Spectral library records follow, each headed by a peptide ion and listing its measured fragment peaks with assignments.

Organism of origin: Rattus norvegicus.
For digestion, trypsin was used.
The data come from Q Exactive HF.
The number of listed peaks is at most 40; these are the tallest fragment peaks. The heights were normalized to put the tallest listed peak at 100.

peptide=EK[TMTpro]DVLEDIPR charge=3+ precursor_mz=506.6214
m/z 1516.815 (5); m/z 1360.694 (10); m/z 1356.678 (6); m/z 1196.542 (7);
m/z 956.504 (8) (y8); m/z 841.476 (7) (y7); m/z 776.447 (13) (b4); m/z 758.436 (14) (b4-H2O);
m/z 748.452 (9) (a4); m/z 742.409 (100) (y6); m/z 742.382 (13); m/z 730.382 (4);
m/z 685.420 (4); m/z 677.379 (97) (b3); m/z 676.374 (4); m/z 659.369 (62) (b3-H2O);
m/z 629.325 (75) (y5); m/z 611.315 (10) (y5-H2O); m/z 576.332 (6); m/z 562.352 (17) (b2);
m/z 548.336 (9) (int K[TMTpro]D); m/z 543.337 (38); m/z 516.346 (5); m/z 500.283 (36) (y4);
m/z 461.304 (9); m/z 451.320 (8); m/z 436.255 (4); m/z 388.288 (14);
m/z 385.256 (53) (y3); m/z 358.161 (12) (int LED); m/z 305.214 (24) (tag ion); m/z 258.677 (4);
m/z 255.145 (32) (y2-NH3); m/z 243.134 (5) (int LE); m/z 230.170 (5); m/z 215.139 (6) (int LE-CO);
m/z 215.103 (4) (int DV); m/z 194.647 (16); m/z 187.108 (21) (int DV-CO); m/z 175.119 (17) (y1)
Confidence in the match: confident, 99%

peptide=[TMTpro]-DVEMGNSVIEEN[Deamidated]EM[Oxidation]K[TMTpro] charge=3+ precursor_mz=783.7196
m/z 1565.886 (100); m/z 1409.770 (47); m/z 1407.762 (31); m/z 1405.749 (7);
m/z 1249.644 (9) (b9); m/z 1149.595 (10) (y7-CH4SO); m/z 1136.557 (20) (b8); m/z 1117.545 (10);
m/z 1100.510 (12) (y6); m/z 1037.489 (57) (b7); m/z 1035.512 (11); m/z 1019.478 (79) (b7-H2O);
m/z 971.468 (12) (y5); m/z 950.456 (17) (b6); m/z 907.469 (9) (y5-CH4SO); m/z 889.457 (7);
m/z 849.424 (9); m/z 842.425 (12) (y4); m/z 836.414 (31) (b5); m/z 831.416 (7);
m/z 779.392 (29) (b4); m/z 778.429 (11) (y4-CH4SO); m/z 761.385 (10) (b4-H2O); m/z 727.399 (13) (y3);
m/z 691.355 (8); m/z 663.401 (12) (y3-CH4SO); m/z 648.352 (58) (b3); m/z 645.389 (12);
m/z 598.355 (14) (y2); m/z 548.373 (21); m/z 534.357 (11) (y2-CH4SO); m/z 519.309 (14) (b2);
m/z 451.320 (53) (y1); m/z 420.241 (9) (b1); m/z 388.288 (14); m/z 305.214 (14) (tag ion);
m/z 241.093 (7); m/z 230.170 (13); m/z 169.097 (10); m/z 141.102 (8)
Confidence in the match: confident, 99%